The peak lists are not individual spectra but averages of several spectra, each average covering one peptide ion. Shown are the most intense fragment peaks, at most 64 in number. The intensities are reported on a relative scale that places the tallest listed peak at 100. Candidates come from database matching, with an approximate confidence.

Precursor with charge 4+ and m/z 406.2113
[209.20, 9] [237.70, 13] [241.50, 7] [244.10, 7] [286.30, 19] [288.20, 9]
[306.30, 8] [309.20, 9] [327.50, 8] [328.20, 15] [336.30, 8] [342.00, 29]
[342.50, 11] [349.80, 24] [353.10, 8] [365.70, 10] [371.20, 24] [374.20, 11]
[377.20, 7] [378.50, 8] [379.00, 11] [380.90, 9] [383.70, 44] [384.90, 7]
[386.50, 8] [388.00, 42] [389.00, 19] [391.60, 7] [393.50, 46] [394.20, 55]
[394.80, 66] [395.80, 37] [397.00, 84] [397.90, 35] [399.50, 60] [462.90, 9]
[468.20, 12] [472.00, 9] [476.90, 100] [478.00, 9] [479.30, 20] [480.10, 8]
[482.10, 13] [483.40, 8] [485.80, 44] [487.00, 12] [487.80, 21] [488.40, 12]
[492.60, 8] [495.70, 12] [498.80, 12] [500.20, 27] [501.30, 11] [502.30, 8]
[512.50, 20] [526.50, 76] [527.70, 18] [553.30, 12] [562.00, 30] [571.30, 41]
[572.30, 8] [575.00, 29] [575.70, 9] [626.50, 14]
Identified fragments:
* 500.20 = y4
* 575.00 = y10^2
* 383.70 = y10^3
* 209.20 = b2
* 476.90 = b8^2
* 562.00 = b10^2
* 626.50 = b11^2
* 286.30 = b5^2 or y5^2
* 371.20 = y3 or y7^2
* 526.50 = y9^2 or b9^2
* 571.30 = y5 or b5
* 501.30 = y4+i
What it could be:
1. HAHKPFYAVAESHK [near certain, 99%]
Calculated mass: 1620.8161 Da | Explained intensity: 31% | Cleavages seen: 5 of 13 | Source protein: Translation initiation factor eIF2B subunit alpha (gcn3, Q9USP0) | Protein's organism: Schizosaccharomyces pombe | Order taken from the database: H1-A2, H3-K4, P5-A8, V9-A10, S12-K14

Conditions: Source organism: Schizosaccharomyces pombe. The data were collected using CID fragmentation. The fragment scans are low resolution (about ±0.5 m/z).